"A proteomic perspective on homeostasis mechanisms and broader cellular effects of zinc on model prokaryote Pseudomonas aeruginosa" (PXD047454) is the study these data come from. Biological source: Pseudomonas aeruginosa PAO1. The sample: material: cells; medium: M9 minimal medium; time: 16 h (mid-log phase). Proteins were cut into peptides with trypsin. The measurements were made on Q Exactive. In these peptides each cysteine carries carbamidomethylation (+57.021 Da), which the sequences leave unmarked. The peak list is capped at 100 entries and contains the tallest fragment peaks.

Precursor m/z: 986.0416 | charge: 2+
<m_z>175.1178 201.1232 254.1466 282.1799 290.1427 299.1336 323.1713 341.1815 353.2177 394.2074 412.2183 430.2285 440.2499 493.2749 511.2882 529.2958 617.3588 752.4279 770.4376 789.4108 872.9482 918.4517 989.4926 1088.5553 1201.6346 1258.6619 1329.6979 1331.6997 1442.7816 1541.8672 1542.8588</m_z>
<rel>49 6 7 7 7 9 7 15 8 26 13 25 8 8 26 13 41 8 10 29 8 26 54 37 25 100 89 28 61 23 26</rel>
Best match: ASASLVIAGLVAEGDTLIDR
Match probability: 0.99
Lower-ranked matches: n/a
Modifications: none
Formula: C85H147N23O30
Bond coverage: 12 of 19
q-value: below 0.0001
Protein: UDP-N-acetylglucosamine 1-carboxyvinyltransferase (murA, Q9HVW7)
Location: 375-394
Taxon: Pseudomonas aeruginosa
Residues the ladder does not order: A1-L5, G14-D15, T16-I18
Fragment annotation:
175.1178,y1
201.1232,int. SL
290.1427,y2
299.1336,b4-18
412.2183,b5-18
430.2285,b5
511.2882,b6-18
529.2958,b6
617.3588,y5
752.4279,b9-18
770.4376,b9
789.4108,y7
918.4517,y8
989.4926,y9
1088.5553,y10
1201.6346,y11
1258.6619,y12
1329.6979,y13
1442.7816,y14